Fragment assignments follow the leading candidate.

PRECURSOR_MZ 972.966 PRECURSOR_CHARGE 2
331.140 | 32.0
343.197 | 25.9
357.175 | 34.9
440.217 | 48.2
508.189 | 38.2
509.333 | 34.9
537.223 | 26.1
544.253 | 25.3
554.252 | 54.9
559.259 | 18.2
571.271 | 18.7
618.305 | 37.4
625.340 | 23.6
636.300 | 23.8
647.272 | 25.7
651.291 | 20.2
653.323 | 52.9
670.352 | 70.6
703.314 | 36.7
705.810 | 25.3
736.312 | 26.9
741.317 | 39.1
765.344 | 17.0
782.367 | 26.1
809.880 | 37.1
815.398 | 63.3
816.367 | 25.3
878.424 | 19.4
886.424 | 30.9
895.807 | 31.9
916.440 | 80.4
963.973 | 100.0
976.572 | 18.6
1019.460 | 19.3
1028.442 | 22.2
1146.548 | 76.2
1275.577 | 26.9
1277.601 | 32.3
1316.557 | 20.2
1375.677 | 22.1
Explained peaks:
- 963.973: p-H2O 2+
- 1146.548: y(9)
- 670.352: b(6)
- 815.398: y(6)
- 554.252: b(5)-NH3
- 653.323: b(6)-NH3
- 440.217: b(4)-NH3
- 1277.601: b(11)
- 886.424: y(7)
- 1275.577: y(10)
- 782.367: b(7)-NH3
- 343.197: b(3)
- 651.291: y(5)-NH3
- 878.424: b(8)-H2O
Proposed sequence: QLTNNVEPYAFQYETK
P(correct): 0.90
Alternative assignments: none found
Molecular formula: C88H129N21O29; Calculated mass: 1943.9265 Da; Bonds covered: 6 of 15; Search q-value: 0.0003; Observed mass: 1943.917 Da

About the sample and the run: Proteolytic enzyme: trypsin.